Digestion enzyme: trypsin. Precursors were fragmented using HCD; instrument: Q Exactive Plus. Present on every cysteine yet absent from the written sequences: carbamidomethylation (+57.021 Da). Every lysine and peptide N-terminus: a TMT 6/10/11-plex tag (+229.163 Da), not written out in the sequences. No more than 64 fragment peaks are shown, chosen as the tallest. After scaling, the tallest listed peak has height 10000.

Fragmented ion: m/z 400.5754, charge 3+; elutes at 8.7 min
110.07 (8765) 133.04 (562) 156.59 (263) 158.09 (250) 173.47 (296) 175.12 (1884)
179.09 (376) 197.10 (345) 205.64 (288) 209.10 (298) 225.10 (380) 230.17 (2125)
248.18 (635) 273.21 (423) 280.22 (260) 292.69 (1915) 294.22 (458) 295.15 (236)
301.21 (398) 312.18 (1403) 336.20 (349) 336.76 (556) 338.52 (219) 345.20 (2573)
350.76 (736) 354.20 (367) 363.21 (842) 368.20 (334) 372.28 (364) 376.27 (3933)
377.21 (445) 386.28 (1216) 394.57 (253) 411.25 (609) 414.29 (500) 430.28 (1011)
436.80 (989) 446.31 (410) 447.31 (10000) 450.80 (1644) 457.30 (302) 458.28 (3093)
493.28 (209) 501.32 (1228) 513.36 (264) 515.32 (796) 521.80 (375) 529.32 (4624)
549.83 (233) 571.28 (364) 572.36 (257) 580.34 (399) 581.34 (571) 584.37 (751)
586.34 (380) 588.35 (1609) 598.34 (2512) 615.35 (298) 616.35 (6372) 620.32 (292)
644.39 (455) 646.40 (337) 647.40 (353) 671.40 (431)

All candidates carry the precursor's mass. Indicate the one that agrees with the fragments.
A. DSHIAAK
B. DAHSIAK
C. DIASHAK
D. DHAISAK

DIASHAK, option C.

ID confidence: high, 99%
What each peak is: 110.07 = imm. H, 197.10 = SH-CO internal, 209.10 = HA internal, 225.10 = SH internal, 230.17 = intact tag, 292.69 = y3 2+, 336.20 = y4 2+, 345.20 = b1, 363.21 = y5-NH3 2+, 368.20 = b5-H2O 2+, 376.27 = y1, 377.21 = b5 2+, 394.57 = precursor-H2O 3+, 430.28 = a2, 447.31 = y2, 458.28 = b2, 501.32 = a3, 529.32 = b3, 584.37 = y3, 588.35 = a4, 598.34 = b4-H2O, 616.35 = b4, 671.40 = y4